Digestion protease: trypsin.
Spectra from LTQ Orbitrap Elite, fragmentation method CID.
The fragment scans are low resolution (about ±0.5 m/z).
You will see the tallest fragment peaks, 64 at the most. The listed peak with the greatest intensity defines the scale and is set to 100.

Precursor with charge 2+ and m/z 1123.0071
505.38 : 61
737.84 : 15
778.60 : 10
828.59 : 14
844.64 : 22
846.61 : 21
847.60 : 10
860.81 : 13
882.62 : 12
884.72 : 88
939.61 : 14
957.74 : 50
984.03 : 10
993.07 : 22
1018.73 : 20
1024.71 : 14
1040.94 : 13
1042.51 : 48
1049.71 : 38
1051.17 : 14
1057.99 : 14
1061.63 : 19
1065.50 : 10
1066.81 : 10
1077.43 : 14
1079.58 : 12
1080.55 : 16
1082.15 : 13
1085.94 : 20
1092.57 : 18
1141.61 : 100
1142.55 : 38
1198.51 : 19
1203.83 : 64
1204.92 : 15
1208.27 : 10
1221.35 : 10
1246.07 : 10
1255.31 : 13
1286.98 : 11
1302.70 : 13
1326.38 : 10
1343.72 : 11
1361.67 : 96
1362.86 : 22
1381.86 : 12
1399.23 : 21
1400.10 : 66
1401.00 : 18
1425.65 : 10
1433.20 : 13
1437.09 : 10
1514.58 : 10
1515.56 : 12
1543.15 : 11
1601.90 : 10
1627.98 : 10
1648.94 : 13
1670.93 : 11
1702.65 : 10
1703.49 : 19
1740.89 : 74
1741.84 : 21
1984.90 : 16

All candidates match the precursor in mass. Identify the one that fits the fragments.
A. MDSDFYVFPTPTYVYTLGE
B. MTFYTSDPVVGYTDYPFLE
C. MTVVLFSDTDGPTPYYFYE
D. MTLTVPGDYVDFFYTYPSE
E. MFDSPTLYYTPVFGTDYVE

Candidate B. The b and y ion matches total 3 for A, 15 for B, 2 for C, 1 for D and 0 for E.

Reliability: 0.99
Peak identities: [(505.38, "y4"), (828.59, "b7-H2O"), (846.61, "b7"), (847.60, "b7 13C"), (884.72, "y7"), (1042.51, "b9"), (1141.61, "b10"), (1142.55, "b10 13C"), (1198.51, "b11"), (1203.83, "y10"), (1204.92, "y10 13C"), (1302.70, "y11"), (1343.72, "b12-H2O"), (1361.67, "b12"), (1362.86, "b12 13C"), (1400.10, "y12"), (1401.00, "y12 13C"), (1514.58, "y13"), (1515.56, "y13 13C"), (1601.90, "y14"), (1702.65, "y15"), (1740.89, "b15"), (1741.84, "b15 13C"), (1984.90, "b17")]